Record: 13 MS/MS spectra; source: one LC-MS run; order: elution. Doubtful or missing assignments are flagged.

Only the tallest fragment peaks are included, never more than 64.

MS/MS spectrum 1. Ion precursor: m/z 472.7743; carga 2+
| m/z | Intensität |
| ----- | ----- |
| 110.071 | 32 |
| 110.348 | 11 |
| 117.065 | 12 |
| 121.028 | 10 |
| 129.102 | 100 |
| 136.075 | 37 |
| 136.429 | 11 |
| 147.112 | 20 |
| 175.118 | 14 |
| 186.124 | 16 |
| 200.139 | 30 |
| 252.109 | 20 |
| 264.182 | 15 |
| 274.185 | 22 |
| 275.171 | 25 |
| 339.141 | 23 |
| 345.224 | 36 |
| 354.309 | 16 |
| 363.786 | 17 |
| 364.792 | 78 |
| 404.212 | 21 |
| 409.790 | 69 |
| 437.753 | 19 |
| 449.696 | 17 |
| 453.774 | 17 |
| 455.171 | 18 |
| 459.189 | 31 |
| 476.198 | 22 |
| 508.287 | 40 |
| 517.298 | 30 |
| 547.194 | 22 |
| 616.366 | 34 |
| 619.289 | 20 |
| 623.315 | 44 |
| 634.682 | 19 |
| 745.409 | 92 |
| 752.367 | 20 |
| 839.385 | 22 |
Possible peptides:
1. AKEVIEAGK - 0.95
Fragment ions:
y1-H2O: 129.102
y1: 147.112
y2-H2O: 186.124
b2: 200.139
y3: 275.171
y4: 404.212
y5: 517.298
y6: 616.366
y7: 745.409
Looks chimeric with: SGGHHTSEDYAVR (3+, m/z 472.55): y1 175.118, y2 274.185, b4 339.141, y3 345.224, b5 476.198, y4 508.287, y5 623.315, y7 839.385

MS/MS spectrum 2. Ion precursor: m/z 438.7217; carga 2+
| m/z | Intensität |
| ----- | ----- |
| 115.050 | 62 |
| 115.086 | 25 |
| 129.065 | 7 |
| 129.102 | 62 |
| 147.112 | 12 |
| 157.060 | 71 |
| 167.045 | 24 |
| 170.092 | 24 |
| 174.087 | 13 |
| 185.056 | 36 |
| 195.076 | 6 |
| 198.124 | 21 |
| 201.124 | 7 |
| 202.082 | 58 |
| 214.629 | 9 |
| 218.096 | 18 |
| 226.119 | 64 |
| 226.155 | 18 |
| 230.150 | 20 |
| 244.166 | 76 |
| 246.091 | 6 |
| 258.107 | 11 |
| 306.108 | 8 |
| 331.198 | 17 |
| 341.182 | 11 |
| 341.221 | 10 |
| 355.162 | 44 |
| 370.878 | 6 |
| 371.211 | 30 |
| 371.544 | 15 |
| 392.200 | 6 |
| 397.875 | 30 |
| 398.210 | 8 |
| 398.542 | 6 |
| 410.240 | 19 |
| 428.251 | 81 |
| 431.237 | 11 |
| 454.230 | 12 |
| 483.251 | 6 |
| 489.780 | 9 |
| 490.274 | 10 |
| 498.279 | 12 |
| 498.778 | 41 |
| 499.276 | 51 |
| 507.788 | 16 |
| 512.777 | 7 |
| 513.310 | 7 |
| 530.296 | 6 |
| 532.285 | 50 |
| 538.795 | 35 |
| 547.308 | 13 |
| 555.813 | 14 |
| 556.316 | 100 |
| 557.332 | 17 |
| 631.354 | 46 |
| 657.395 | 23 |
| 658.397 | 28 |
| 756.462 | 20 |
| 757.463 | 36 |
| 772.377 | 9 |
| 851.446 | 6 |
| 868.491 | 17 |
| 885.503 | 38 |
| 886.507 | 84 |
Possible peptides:
1. NMVTAQGR - 0.55
Fragment ions:
a2: 218.096
b2: 246.091
y4: 431.237
y5: 532.285
y6: 631.354

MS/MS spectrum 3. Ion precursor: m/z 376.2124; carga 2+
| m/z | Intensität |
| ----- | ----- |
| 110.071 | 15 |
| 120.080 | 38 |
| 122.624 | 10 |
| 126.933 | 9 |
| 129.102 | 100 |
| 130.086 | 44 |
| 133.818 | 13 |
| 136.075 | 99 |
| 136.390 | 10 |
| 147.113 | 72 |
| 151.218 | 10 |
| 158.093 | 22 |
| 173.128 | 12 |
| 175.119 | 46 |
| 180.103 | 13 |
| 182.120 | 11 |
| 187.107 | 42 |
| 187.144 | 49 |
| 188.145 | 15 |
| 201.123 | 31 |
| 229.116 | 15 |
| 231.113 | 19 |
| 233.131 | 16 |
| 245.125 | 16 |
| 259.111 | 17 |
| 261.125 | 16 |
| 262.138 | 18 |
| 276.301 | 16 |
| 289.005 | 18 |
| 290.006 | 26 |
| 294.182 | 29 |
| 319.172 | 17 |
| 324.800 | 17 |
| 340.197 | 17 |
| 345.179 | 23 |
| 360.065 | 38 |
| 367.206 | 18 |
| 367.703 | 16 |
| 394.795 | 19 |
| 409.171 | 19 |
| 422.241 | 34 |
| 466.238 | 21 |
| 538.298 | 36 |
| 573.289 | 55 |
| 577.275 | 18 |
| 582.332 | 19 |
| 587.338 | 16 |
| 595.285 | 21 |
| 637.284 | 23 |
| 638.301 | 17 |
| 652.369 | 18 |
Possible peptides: none found

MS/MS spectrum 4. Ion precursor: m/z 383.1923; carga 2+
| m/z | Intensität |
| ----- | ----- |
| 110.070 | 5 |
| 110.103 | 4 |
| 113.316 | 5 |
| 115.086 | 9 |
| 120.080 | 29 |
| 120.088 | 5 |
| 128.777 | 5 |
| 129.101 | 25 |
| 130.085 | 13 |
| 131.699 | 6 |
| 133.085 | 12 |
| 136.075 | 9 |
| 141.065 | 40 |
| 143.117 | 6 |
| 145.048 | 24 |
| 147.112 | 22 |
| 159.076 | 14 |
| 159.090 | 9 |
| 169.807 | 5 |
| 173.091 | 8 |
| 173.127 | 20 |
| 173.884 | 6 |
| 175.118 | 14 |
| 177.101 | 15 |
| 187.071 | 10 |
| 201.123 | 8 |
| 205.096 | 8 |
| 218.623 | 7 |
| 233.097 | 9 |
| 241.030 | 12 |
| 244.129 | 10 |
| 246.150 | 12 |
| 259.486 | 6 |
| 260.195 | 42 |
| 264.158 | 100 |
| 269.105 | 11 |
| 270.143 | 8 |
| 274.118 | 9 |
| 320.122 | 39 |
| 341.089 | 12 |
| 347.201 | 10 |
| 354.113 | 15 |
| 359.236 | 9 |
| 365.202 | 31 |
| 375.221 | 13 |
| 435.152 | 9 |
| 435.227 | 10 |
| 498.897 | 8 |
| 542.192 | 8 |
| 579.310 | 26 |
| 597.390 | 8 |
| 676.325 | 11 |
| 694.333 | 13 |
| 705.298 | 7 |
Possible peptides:
1. ADGFDLK - 0.80
Fragment ions:
immonium F: 120.080
y1-H2O: 129.101
y1-NH3: 130.085
y1: 147.112
a2: 159.076
b2: 187.071
y2: 260.195
int. DGF: 320.122
y3: 375.221
y5: 579.310
y6-H2O: 676.325
y6: 694.333

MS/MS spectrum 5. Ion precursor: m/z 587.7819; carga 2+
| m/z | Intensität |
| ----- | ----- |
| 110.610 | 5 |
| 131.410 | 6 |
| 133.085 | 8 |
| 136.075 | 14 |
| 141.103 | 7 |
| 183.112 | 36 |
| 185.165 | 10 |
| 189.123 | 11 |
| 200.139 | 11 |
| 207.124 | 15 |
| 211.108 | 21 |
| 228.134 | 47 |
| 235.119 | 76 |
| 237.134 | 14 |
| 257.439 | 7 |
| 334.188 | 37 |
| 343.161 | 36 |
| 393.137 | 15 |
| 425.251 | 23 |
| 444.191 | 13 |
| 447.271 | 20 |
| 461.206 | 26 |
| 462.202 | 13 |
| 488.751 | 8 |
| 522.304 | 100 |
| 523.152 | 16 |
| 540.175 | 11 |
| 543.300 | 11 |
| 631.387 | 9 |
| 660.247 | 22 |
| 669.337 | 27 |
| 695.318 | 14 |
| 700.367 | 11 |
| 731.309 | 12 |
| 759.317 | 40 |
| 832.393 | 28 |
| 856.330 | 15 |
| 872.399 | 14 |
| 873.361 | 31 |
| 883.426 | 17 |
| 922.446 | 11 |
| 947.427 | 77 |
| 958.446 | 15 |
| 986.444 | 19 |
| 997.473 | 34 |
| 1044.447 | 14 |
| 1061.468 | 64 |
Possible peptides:
1. INDISFYM(+15.99)R - 0.55
Fragment ions:
immonium Y: 136.075
a2: 200.139
b2-NH3: 211.108
b2: 228.134
b3: 343.161
y6: 832.393
y7-CH4SO: 883.426
y7: 947.427
y8-CH4SO: 997.473
y8-NH3: 1044.447
y8: 1061.468

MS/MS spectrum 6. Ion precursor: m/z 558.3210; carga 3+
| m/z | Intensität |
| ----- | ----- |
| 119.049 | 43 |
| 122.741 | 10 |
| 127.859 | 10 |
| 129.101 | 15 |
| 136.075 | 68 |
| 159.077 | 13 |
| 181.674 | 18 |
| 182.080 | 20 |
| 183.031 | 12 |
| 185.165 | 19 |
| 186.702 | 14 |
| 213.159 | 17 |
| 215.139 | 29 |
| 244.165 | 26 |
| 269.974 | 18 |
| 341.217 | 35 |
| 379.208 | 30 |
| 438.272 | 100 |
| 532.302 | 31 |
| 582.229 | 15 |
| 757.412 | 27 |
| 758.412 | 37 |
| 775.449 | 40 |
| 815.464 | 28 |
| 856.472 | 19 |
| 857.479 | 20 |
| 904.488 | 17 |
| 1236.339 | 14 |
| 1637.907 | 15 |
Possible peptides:
1. GTDTVVLAVEKKSTPK - 0.75
Fragment ions:
y1-H2O: 129.101
b2: 159.077
y2: 244.165
b8: 757.412
b9: 856.472
b9 iso1: 857.479

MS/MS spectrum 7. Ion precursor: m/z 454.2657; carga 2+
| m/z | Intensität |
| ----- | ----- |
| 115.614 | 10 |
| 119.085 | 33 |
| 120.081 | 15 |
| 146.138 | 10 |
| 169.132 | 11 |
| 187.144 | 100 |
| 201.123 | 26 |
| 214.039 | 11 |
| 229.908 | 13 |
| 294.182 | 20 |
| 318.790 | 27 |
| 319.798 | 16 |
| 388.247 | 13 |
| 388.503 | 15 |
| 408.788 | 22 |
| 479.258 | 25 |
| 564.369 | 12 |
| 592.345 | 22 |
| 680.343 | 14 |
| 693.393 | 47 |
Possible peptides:
1. TLTIGQFK - 0.90
Fragment ions:
immonium F: 120.081
a2: 187.144
y2: 294.182
y4: 479.258
y5: 592.345
y6: 693.393

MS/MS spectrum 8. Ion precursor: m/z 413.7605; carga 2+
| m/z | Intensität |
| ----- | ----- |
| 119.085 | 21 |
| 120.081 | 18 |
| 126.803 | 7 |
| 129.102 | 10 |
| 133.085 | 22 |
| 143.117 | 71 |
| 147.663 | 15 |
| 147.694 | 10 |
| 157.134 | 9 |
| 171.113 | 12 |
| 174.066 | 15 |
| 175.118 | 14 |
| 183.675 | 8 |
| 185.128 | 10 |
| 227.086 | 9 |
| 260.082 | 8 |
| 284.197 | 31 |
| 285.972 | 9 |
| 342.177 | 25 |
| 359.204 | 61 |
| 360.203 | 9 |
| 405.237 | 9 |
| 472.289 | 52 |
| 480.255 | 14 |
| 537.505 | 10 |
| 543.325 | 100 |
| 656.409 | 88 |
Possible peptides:
1. AVILSPAR - 0.35
Fragment ions:
a2: 143.117
b2: 171.113
y1: 175.118
b3: 284.197
y5: 543.325
y6: 656.409

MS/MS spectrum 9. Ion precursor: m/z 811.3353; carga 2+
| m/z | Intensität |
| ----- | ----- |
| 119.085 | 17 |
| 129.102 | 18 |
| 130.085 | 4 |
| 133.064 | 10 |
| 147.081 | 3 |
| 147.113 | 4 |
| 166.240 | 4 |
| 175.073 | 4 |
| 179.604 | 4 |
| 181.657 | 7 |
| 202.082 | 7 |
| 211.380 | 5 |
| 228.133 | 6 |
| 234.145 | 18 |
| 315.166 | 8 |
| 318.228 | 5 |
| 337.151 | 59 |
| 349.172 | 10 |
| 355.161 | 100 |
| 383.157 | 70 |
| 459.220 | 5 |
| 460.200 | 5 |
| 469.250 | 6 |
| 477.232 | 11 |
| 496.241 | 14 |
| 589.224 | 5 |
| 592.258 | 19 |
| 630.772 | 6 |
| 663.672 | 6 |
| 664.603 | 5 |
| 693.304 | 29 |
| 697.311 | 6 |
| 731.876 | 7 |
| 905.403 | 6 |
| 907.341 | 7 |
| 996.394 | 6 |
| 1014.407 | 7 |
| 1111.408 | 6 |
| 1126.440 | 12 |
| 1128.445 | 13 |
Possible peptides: no confident match

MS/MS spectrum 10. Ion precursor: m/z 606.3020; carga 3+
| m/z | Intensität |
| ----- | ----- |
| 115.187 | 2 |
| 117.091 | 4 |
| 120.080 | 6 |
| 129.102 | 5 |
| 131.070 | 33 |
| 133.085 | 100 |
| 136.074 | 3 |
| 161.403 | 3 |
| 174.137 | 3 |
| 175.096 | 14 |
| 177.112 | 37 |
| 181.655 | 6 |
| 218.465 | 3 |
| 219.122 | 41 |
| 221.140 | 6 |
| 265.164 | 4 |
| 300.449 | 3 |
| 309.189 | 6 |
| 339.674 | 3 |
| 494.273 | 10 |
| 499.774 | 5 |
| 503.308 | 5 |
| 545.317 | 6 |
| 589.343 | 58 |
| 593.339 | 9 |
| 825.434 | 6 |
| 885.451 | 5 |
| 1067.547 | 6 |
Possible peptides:
1. NNTEYKLETMVGVYR - 0.80
Fragment ions:
immonium Y: 136.074
y4: 494.273
y5: 593.339
y7: 825.434
y9: 1067.547

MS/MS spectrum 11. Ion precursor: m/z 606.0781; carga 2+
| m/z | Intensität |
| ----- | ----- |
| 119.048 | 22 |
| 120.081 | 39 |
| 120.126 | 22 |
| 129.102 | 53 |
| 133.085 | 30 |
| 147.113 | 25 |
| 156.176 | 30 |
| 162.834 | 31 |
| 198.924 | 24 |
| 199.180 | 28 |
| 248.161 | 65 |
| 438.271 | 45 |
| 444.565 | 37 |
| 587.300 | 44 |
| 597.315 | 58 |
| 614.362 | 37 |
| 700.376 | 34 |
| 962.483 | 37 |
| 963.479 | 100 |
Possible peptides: unassigned

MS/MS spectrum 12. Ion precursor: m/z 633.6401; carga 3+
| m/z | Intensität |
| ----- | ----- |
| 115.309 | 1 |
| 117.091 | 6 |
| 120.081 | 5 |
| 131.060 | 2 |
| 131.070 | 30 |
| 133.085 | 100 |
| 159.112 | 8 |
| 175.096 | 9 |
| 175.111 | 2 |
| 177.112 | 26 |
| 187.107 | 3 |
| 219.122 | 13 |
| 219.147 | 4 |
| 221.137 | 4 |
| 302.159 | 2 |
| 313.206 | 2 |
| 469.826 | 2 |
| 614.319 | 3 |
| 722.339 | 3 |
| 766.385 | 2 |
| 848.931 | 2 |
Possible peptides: unassigned

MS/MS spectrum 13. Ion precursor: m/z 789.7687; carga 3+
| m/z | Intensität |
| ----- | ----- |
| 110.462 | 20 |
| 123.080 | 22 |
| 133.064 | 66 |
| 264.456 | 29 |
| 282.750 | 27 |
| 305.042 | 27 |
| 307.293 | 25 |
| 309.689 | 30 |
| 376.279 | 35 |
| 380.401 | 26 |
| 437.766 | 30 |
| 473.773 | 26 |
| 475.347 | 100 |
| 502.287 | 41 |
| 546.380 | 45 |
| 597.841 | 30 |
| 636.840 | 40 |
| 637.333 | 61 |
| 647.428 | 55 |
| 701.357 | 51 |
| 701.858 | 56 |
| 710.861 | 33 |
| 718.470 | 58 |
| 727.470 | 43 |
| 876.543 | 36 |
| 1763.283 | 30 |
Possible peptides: unknown

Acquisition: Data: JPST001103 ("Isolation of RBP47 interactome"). Sampled organism(s): Arabidopsis thaliana. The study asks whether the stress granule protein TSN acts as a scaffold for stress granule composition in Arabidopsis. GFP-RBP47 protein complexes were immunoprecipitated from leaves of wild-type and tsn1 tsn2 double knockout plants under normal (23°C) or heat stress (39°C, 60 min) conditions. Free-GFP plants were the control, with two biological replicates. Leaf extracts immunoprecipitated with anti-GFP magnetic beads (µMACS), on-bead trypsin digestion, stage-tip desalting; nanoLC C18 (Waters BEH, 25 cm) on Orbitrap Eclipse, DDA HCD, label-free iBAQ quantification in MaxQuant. Experimental condition: material: leaf; extract: anti-GFP immunoprecipitate, on-bead tryptic digest. Enzyme: trypsin.